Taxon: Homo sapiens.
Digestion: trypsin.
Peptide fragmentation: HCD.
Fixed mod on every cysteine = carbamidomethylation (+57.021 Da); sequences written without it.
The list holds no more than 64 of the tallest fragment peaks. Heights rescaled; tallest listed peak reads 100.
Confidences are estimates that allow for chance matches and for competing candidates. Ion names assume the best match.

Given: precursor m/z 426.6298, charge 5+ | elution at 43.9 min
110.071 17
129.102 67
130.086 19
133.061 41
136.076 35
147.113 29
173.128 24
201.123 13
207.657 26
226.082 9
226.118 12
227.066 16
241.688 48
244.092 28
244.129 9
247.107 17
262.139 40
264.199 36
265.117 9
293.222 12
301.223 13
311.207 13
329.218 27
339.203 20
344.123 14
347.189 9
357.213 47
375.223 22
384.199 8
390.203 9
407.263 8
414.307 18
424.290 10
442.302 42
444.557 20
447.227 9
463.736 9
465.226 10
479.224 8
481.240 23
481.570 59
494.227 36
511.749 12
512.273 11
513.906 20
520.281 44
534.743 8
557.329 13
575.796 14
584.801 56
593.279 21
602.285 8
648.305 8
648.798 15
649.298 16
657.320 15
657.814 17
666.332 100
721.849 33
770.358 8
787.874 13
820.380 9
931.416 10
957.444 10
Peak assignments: 147.113 is y1; 262.139 is y2; 375.223 is y3; 463.736 is y7²⁺; 520.281 is y8²⁺; 347.189 is y8³⁺; 584.801 is y9²⁺; 390.203 is y9³⁺; 666.332 is y10²⁺; 444.557 is y10³⁺; 787.874 is y12²⁺; 329.218 is b3; 442.302 is b4; 129.102 is y1-H2O; 130.086 is y1-NH3; 244.129 is y2-H2O; 357.213 is y3-H2O; 575.796 is y9-H2O²⁺; 657.814 is y10-NH3²⁺; 721.849 is y11-NH3²⁺; 311.207 is b3-H2O; 424.290 is b4-H2O; 301.223 is a3; 414.307 is a4; 173.128 is int. SI-CO; 201.123 is int. SI; 244.092 is int. DQ; 110.071 is immonium H; 136.076 is immonium Y
Putative peptide: LKSIIDQYELREEHLDK
Chance of being right: 0.99
Runners-up: none in contention
Modified residues: none
Molecular formula: C94H153N25O31
Mass error: -1.8 ppm
Explained intensity: 57%
Species: Homo sapiens
Measured neutral mass: 2128.113 Da